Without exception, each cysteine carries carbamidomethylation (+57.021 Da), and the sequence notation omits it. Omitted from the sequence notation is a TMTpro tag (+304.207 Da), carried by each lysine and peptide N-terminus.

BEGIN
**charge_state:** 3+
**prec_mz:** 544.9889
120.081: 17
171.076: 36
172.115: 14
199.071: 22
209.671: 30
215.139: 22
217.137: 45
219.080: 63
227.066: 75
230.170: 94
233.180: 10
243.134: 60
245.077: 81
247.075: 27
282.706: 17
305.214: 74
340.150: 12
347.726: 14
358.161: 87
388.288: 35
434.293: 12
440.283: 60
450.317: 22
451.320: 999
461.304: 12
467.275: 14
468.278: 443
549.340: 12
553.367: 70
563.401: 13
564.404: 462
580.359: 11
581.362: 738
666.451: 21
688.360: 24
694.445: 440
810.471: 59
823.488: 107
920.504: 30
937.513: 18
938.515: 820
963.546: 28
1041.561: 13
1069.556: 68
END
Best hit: YILEDMLK
Certainty: very high, 99%
PTMs: only the fixed ones
Precursor error: -0.3 ppm
Explained intensity: 91%
Cleavages seen: 7 of 7
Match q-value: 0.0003
Organism: Python bivittatus
What each peak is:
mz,ion
215.139,int LE-CO
219.080,int DM-CO
227.066,int ED-H2O
243.134,int LE
245.077,int ED
247.075,int DM
282.706,y2++
305.214,cleaved tag
340.150,int LED-H2O
358.161,int LED
434.293,y1-NH3+
440.283,a1+
451.320,y1+
468.278,b1+
553.367,a2+
564.404,y2+
581.362,b2+
666.451,a3+
694.445,b3+
810.471,y4+
823.488,b4+
920.504,b5-H2O+
938.515,b5+
1041.561,a6+
1069.556,b6+

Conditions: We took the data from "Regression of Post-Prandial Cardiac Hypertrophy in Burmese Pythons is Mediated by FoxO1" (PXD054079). Species sampled: Python bivittatus. Sample details: material: heart ventricle tissue; mixed: pooled feeding timepoints (TMT multiplex). Digestion protease: trypsin. The measurements were made on Q Exactive HF-X. Fragment m/z values are singly charged equivalents where a charge could be assigned, and as recorded otherwise.